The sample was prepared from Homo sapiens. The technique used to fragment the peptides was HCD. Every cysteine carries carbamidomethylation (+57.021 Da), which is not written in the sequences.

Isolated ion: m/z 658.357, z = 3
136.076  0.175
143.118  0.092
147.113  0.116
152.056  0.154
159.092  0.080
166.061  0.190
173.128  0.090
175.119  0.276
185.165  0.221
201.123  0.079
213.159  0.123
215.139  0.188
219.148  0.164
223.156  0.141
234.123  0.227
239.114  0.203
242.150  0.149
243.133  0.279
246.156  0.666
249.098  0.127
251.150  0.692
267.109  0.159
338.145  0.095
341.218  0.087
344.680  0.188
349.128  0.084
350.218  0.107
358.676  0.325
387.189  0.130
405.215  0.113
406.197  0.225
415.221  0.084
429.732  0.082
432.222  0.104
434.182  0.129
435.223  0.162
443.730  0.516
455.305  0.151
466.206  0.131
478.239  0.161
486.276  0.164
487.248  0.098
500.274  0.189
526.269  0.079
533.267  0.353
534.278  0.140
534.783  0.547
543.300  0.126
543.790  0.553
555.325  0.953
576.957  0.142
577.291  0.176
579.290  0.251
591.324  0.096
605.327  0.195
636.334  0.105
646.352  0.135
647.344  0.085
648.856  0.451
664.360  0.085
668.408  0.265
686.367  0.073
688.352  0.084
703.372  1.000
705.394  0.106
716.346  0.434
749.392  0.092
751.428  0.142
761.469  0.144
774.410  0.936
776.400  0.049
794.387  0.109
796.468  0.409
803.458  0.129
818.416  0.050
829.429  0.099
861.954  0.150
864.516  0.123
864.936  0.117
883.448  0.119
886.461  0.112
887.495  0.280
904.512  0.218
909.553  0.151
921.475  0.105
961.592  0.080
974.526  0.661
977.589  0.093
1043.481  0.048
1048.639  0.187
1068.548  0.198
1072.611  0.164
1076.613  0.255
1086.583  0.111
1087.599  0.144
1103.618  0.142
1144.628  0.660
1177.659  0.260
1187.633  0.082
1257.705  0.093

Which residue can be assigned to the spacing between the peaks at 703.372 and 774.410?
gap=71.038; residue=alanine (A); residue mass=71.037

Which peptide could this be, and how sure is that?
LHVDNHIGISIAGLTADAR - 99%

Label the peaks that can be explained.
  703.372 y7
  774.410 y8
  251.150 b2
  246.156 y2
  974.526 y10
  1144.628 y12
  543.790 b10²⁺
  534.783 b10-H2O²⁺
  443.730 b8²⁺
  716.346 b6
  533.267 y5
  358.676 b6²⁺
  887.495 y9
  175.119 y1
  579.290 b5
  1068.548 b10-H2O
  500.274 b9²⁺
  215.139 internal-LT
  435.223 b8-NH3²⁺
  861.954 y17²⁺
  242.150 internal-IAG
  1087.599 y11
  223.156 a2
  646.352 y6
  466.206 internal-HVDN
  886.461 b8
  1086.583 b10
  350.218 b3
  921.475 y18-H2O²⁺
  432.222 y4
  829.429 b7
  591.324 b11-H2O²⁺
  1257.705 y13
  173.128 internal-IS-CO
  664.360 b13²⁺
  688.352 a6
  415.221 b7²⁺
  201.123 internal-IS